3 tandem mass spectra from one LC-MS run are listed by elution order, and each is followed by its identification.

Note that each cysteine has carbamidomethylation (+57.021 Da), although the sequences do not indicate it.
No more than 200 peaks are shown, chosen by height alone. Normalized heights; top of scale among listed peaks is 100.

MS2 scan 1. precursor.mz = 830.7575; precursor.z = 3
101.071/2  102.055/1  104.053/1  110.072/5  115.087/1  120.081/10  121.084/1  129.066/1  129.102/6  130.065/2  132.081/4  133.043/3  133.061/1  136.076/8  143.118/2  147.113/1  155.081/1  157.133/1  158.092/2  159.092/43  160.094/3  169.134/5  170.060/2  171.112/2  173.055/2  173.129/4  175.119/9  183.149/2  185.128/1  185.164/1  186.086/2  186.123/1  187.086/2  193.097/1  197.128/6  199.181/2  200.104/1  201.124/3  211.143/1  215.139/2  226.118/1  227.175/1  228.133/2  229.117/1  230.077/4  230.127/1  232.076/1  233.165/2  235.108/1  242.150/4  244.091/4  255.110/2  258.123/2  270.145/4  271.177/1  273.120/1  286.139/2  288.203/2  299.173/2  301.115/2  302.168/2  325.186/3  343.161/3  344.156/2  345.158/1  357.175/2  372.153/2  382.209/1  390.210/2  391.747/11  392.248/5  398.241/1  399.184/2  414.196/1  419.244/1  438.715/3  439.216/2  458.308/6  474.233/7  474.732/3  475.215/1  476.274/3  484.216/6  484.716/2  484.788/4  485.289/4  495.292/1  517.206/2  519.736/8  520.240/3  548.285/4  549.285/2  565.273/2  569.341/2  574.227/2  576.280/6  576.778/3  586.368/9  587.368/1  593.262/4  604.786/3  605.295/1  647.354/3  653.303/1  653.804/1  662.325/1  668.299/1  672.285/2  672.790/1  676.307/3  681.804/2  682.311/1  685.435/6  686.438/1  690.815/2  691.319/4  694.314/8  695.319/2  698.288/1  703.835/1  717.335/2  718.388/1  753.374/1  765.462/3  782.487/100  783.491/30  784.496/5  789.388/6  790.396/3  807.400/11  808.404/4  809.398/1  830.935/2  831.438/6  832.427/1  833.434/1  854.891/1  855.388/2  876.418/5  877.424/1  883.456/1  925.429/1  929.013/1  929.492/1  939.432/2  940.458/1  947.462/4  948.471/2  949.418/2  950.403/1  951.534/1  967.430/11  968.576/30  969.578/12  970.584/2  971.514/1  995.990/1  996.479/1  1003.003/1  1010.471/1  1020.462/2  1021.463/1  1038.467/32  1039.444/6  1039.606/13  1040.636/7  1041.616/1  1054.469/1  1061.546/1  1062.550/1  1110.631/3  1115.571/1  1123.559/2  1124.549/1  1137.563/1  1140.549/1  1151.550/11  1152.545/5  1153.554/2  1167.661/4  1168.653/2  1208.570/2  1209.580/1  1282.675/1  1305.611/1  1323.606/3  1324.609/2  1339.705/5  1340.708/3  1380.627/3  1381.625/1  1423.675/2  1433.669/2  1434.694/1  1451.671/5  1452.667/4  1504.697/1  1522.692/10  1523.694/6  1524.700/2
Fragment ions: y1 +R = 175.119; y2 +I = 288.203; y4 +GL = 458.308; y5 +Q = 586.368; y6 +V = 685.435; y7 +P = 782.487; y7²⁺ = 391.747; y8 +W = 968.576; y8²⁺ = 484.788; y9 +A = 1039.606; y10 +A = 1110.631; y11 +G = 1167.661; y13 +GD = 1339.705; b2 +(fo)-QI = 270.145; b3 +E = 399.184; b5 +GH = 593.262; b6 +T = 694.314; b7 +I = 807.400; b8 +C = 967.430; b8²⁺ = 484.216; b9 +A = 1038.467; b9²⁺ = 519.736; b10 +L = 1151.550; b10²⁺ = 576.280; b11 +G = 1208.570; b11²⁺ = 604.786; b12 +D = 1323.606; b13 +G = 1380.627; b13²⁺ = 690.815; b14 +A = 1451.671; b15 +A = 1522.692; b16²⁺ +W = 854.891; y1-NH3 = 158.092; y2-NH3 = 271.177; y5-NH3 = 569.341; y7-NH3 = 765.462; y8-NH3 = 951.534; y8-NH3²⁺ = 476.274; y14-NH3²⁺ = 718.388; y16-H2O²⁺ = 833.434; b6-H2O = 676.307; b7-H2O = 789.388; b8-H2O = 949.418; b8-NH3 = 950.403; b8-H2O²⁺ = 475.215; b9-H2O = 1020.462; b12-H2O²⁺ = 653.303; b13-H2O²⁺ = 681.804; b14-H2O²⁺ = 717.335; b15-H2O = 1504.697; a1 = 129.066; a2 = 242.150; a5 = 565.273; a8 = 939.432; a9 = 1010.471; a10 = 1123.559; internal LG-CO = 143.118; internal AL-CO = 157.133; internal PV-CO = 169.134; internal LG = 171.112; internal GD = 173.055; internal AL = 185.128; internal QG = 186.086; internal PV = 197.128; internal LI-CO = 199.181; internal GAA = 200.104; internal TI = 215.139; internal LI = 227.175; internal VQ = 228.133; internal GDG = 230.077; internal AW-CO = 230.127; internal CA = 232.076; internal DGA = 244.091; internal AW = 258.123; internal LGD = 286.139; internal QGL = 299.173; internal GDGA = 301.115; internal PVQ = 325.186; internal LGDG = 343.161; internal ICA = 345.158; internal ALGD = 357.175; internal PVQG = 382.209; internal VQGL = 398.241; internal PVQGL = 495.292; imm(Q) = 101.071; imm(E) = 102.055; imm(H) = 110.072; imm(C(cam)) = 133.043; imm(W) = 159.092; imm(W) M+1 = 160.094; y7²⁺ M+1 = 392.248; b8²⁺ M+1 = 484.716; y8²⁺ M+1 = 485.289; b9²⁺ M+1 = 520.240; b10²⁺ M+1 = 576.778; y5 M+1 = 587.368; b12-H2O²⁺ M+1 = 653.804; b13-H2O²⁺ M+1 = 682.311; y6 M+1 = 686.438; b6 M+1 = 695.319; y7 M+1 = 783.491; y7 M+2 = 784.496; b7-H2O M+1 = 790.396; b7 M+1 = 808.404; b16²⁺ M+1 = 855.388; y8 M+1 = 969.578; y8 M+2 = 970.584; b9-H2O M+1 = 1021.463; b10 M+1 = 1152.545; b10 M+2 = 1153.554; b11 M+1 = 1209.580; b12 M+1 = 1324.609; y13 M+1 = 1340.708; b13 M+1 = 1381.625; b14 M+1 = 1452.667; b15 M+1 = 1523.694; b15 M+2 = 1524.700
Ranking:
1. (fo)-QIEGHTICALGDGAAWPVQGLIR (85%)
Species: Mus musculus

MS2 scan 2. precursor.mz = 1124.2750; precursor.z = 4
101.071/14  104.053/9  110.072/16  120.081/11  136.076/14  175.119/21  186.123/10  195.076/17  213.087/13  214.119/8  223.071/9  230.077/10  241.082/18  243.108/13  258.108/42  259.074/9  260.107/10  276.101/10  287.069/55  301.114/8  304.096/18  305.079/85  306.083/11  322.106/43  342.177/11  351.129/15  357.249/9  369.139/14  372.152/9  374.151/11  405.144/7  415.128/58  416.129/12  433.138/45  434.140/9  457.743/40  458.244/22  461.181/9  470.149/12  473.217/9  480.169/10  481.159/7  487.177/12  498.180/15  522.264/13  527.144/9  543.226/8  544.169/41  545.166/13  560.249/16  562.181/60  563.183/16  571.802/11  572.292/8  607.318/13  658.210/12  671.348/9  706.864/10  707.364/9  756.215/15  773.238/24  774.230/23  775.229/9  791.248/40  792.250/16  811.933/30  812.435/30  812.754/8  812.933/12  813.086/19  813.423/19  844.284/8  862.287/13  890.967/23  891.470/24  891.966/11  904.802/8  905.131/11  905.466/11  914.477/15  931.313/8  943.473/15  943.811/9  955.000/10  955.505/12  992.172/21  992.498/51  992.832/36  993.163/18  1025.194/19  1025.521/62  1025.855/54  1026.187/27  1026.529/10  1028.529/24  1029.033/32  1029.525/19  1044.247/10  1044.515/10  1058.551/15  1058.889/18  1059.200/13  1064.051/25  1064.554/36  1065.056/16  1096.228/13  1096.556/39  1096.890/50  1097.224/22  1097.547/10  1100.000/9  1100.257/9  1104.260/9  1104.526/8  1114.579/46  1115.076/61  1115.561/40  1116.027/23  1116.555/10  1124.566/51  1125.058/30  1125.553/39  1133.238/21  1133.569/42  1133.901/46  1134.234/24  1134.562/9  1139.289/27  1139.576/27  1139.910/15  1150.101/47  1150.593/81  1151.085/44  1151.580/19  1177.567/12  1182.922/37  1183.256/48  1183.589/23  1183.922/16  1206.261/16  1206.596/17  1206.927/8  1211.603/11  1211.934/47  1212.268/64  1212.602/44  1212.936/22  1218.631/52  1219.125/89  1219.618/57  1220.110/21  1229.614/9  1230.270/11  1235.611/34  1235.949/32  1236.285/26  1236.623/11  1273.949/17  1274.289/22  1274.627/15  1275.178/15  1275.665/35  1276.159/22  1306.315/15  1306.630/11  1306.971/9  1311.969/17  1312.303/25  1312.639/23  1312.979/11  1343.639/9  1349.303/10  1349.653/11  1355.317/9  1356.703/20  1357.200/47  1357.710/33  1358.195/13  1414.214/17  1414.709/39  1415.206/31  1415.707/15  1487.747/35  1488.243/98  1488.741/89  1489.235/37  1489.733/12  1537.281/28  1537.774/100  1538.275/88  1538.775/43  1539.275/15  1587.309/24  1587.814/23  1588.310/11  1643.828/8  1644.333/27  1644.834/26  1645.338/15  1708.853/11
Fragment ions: y1 +R = 175.119; y8 = 914.477; y8²⁺ = 457.743; y9²⁺ +E = 522.264; y10²⁺ +V = 571.802; y11²⁺ +A = 607.318; y12²⁺ +Q = 671.348; y13²⁺ +A = 706.864; y15²⁺ +PL = 811.933; y17²⁺ +GT = 890.967; y18²⁺ +Q = 955.000; y19²⁺ +F = 1028.529; y20²⁺ +A = 1064.051; y21²⁺ +T = 1114.579; y22²⁺ +A = 1150.101; y23²⁺ +H = 1218.631; y23³⁺ = 812.754; y24²⁺ +L = 1275.178; y25²⁺ +Y = 1356.703; y25³⁺ = 904.802; y26²⁺ +D = 1414.214; y27²⁺ +F = 1487.747; y27³⁺ = 992.172; y28²⁺ +V = 1537.281; y28³⁺ = 1025.194; y30²⁺ +NV = 1643.828; y30³⁺ = 1096.228; y33³⁺ +SMQ = 1211.603; b2 +(fo)-EM(ox) = 305.079; b3 +Q = 433.138; b4 +E = 562.181; b6 +ND = 791.248; b7 +A = 862.287; y9-H2O = 1025.521; b2-CH4SO = 241.082; b2-H2O = 287.069; b3-CH4SO = 369.139; b3-H2O = 415.128; b4-CH4SO = 498.180; b4-H2O = 544.169; b5-H2O = 658.210; b6-H2O = 773.238; b6-NH3 = 774.230; b7-H2O = 844.284; b8-H2O = 931.313; a3 = 405.144; internal NV-CO = 186.123; internal NV = 214.119; internal ND = 230.077; internal QN = 243.108; internal QE = 258.108; internal MQ = 260.107; internal M(ox)Q = 276.101; internal NDA = 301.114; internal QNV = 342.177; internal QEN = 372.152; internal MQN = 374.151; internal SMQN = 461.181; internal MQNV = 473.217; internal QEND = 487.177; imm(Q) = 101.071; imm(M) = 104.053; imm(H) = 110.072; imm(F) = 120.081; imm(Y) = 136.076; b2 M+1 = 306.083; b3-H2O M+1 = 416.129; b3 M+1 = 434.140; y8²⁺ M+1 = 458.244; b4 M+1 = 563.183; y13²⁺ M+1 = 707.364; b6-NH3 M+1 = 775.229; b6 M+1 = 792.250; y15²⁺ M+1 = 812.435; y15²⁺ M+2 = 812.933; y23³⁺ M+1 = 813.086; y23³⁺ M+2 = 813.423; y17²⁺ M+1 = 891.470; y17²⁺ M+2 = 891.966; y25³⁺ M+1 = 905.131; y25³⁺ M+2 = 905.466; y18²⁺ M+1 = 955.505; y27³⁺ M+1 = 992.498; y27³⁺ M+2 = 992.832; y27³⁺ M+3 = 993.163; y9-H2O M+1 = 1026.529; y19²⁺ M+1 = 1029.033; y20²⁺ M+1 = 1064.554; y20²⁺ M+2 = 1065.056; y30³⁺ M+1 = 1096.556; y30³⁺ M+2 = 1096.890; y30³⁺ M+3 = 1097.224; y21²⁺ M+1 = 1115.076; y22²⁺ M+1 = 1150.593; y22²⁺ M+2 = 1151.085; y22²⁺ M+3 = 1151.580; y33³⁺ M+1 = 1211.934; y33³⁺ M+2 = 1212.268; y33³⁺ M+3 = 1212.602; y23²⁺ M+1 = 1219.125; y23²⁺ M+2 = 1219.618; y23²⁺ M+3 = 1220.110; y25²⁺ M+1 = 1357.200; y25²⁺ M+2 = 1357.710; y26²⁺ M+1 = 1414.709; y26²⁺ M+2 = 1415.206; y26²⁺ M+3 = 1415.707; y27²⁺ M+1 = 1488.243; y27²⁺ M+2 = 1488.741; y27²⁺ M+3 = 1489.235; y28²⁺ M+1 = 1537.774; y28²⁺ M+2 = 1538.275; y28²⁺ M+3 = 1538.775; y30²⁺ M+1 = 1644.333; y30²⁺ M+2 = 1644.834; y30²⁺ M+3 = 1645.338
Ranking:
1. (fo)-EM(ox)QENDASMQNVVFDYLHATAFQGTPLAQAVEGPSENVRR (85%)
Species: Mus musculus

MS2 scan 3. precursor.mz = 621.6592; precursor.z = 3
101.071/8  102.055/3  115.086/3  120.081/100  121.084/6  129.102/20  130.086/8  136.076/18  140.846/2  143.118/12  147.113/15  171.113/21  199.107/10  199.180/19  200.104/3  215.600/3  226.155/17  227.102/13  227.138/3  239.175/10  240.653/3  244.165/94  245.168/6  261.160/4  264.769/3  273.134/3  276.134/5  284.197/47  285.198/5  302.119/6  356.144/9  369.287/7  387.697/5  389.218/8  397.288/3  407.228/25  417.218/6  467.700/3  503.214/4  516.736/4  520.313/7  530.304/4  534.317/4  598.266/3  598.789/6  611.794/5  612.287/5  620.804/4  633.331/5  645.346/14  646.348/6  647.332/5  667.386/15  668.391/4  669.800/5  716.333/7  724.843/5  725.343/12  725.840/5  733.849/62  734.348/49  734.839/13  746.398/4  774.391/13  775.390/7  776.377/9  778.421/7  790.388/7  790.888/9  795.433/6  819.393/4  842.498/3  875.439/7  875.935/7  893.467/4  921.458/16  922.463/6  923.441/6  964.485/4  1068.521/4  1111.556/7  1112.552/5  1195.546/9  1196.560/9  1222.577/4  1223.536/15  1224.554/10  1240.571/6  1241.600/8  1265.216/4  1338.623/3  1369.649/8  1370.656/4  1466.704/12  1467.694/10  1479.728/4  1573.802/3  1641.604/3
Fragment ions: y1 +K = 147.113; y2 +P = 244.165; y3 +Y = 407.228; y4 +L = 520.313; y5 +F = 667.386; y6 +Q = 795.433; y10 = 1369.649; y11 +P = 1466.704; y11²⁺ = 733.849; y12²⁺ +I = 790.388; y14²⁺ +GL = 875.439; b2 +LG = 171.113; b3 +L = 284.197; b4 +I = 397.288; b6 +PE(na) = 645.346; b7 +E = 774.391; b8 +F = 921.458; b9 +F = 1068.521; y1-H2O = 129.102; y1-NH3 = 130.086; y2-H2O = 226.155; y2-NH3 = 227.138; y3-H2O = 389.218; y6-NH3 = 778.421; y11-H2O²⁺ = 724.843; y11-NH3²⁺ = 725.343; a2 = 143.118; a4 = 369.287; internal FL = 261.160; internal FQ = 276.134; imm(Q) = 101.071; imm(E) = 102.055; imm(F) = 120.081; imm(Y) = 136.076; imm(F) M+1 = 121.084; y2 M+1 = 245.168; b3 M+1 = 285.198; b6 M+1 = 646.348; y5 M+1 = 668.391; y11-NH3²⁺ M+1 = 725.840; y11²⁺ M+1 = 734.348; b7 M+1 = 775.390; y12²⁺ M+1 = 790.888; y14²⁺ M+1 = 875.935; b8 M+1 = 922.463; y10 M+1 = 1370.656
Ranking:
1. LGLIPEEFFQFLYPK + a sodium ion in place of a proton (+21.982 Da) (site open) (90%)
Species: Mus musculus

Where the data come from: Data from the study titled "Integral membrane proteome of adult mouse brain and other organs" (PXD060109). Species: Mus musculus. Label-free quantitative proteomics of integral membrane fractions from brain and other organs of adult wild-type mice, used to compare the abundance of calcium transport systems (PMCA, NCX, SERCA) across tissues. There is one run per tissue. Sample details: genotype: wild type; material: heart; extract: integral membrane fraction (carbonate-extracted); time: adult. For digestion, trypsin was used.